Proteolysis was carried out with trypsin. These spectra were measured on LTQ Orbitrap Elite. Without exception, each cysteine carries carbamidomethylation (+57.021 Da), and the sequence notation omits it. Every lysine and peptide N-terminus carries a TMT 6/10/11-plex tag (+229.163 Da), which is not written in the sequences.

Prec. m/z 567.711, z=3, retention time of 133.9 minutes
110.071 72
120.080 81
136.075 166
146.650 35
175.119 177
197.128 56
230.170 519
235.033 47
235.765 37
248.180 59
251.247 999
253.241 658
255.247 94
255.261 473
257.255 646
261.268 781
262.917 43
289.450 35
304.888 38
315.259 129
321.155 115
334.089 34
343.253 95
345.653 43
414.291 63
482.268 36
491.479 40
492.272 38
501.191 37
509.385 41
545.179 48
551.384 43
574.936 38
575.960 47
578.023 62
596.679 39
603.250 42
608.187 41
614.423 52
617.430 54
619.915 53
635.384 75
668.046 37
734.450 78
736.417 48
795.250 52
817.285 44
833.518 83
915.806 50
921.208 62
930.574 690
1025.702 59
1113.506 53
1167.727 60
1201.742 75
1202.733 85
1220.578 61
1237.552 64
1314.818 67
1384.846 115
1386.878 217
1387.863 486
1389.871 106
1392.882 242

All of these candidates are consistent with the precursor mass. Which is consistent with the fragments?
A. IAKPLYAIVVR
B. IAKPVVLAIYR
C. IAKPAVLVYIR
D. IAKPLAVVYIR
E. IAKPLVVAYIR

Option: B; peptide: IAKPVVLAIYR. Matching b and y ions: 5 for A, 7 for B, 5 for C, 5 for D and 5 for E.

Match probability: 99%
Marked peaks:
y1: 175.119
y5: 635.384
y6: 734.450
y7: 833.518
y8: 930.574
b1: 343.253
b2: 414.291
y2-NH3: 321.155
a1: 315.259
immonium Y: 136.075
tag ion: 230.170